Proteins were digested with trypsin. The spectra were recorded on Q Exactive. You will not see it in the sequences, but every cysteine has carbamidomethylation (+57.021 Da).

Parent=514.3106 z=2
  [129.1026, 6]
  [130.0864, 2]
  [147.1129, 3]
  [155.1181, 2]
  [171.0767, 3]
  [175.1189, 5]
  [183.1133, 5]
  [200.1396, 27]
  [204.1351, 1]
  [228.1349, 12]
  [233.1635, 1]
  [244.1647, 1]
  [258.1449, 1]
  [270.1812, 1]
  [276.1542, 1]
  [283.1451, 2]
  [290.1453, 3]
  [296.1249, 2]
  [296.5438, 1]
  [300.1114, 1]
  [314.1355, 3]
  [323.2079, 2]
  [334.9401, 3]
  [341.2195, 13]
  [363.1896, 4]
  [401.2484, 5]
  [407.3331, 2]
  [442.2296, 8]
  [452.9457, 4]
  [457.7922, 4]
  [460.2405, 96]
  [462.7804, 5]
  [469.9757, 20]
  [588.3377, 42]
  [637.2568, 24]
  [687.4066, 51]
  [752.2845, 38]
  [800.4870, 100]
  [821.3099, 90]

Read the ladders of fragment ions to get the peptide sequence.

Precursor neutral mass is 1026.607 Da (m/z 514.3106, charge state 2+).

Take water plus a proton (19.018) as the start and read the y series from the C-terminus:
y1 147.1129: +128.0951 = K
y2 276.1542: +129.0413 = E
y3 363.1896: +87.0354 = S
y4 460.2405: +97.0509 = P
y5 588.3377: +128.0972 = K
y6 687.4066: +99.0689 = V
y7 800.4870: +113.0804 = L/I
Gap from the last y ion to MH+: 227.13 = perhaps A + R, or L/I + N, or Q + V (order unknown)

From a start of one proton (1.007), the b ions read from the N-terminal end:
b2 228.1349: +227.1276 = perhaps A + R, or L/I + N, or Q + V (order unknown)
b3 341.2195: +113.0846 = L/I

Reading, N- to C-terminus: (227.1276 Da)LVKPSEK (unresolved stretches are given as masses). L is written for L/I.

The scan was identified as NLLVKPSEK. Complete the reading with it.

227.1276 = NL (calculated 227.127)
Whole peptide: calculated 1026.607 Da, measured 1026.607.

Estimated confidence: very strong, 99%
Peak annotations: 147.1129: y1, 276.1542: y2, 363.1896: y3, 460.2405: y4, 588.3377: y5, 687.4066: y6, 800.4870: y7, 228.1349: b2, 341.2195: b3, 129.1026: y1-H2O, 130.0864: y1-NH3, 258.1449: y2-H2O, 442.2296: y4-H2O, 323.2079: b3-H2O, 200.1396: a2, 296.1249: int. PSE-H2O, 314.1355: int. PSE